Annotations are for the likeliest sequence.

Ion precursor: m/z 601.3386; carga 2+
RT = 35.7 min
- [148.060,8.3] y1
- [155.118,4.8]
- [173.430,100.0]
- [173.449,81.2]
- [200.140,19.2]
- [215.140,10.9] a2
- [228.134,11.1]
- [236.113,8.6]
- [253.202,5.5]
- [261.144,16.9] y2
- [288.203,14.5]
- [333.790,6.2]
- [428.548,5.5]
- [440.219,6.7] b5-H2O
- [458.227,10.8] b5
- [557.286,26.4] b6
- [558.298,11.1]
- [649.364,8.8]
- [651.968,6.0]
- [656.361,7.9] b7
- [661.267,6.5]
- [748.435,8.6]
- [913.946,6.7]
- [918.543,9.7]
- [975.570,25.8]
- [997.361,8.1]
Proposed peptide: (+42.01)-TVASGVVATIIE
Reliability: speculative
Other contenders: nothing close
Observed mass: 1200.663 Da

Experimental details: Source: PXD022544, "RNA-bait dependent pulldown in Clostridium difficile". Species sampled: Clostridioides difficile 630. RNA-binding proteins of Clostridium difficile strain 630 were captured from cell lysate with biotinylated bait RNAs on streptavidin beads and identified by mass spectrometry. The sample: strain: 630; material: cell lysate; extract: RNA-bait pull-down eluate (streptavidin beads). Protease for the digest: trypsin. Recorded with HCD fragmentation (instrument: Orbitrap Fusion).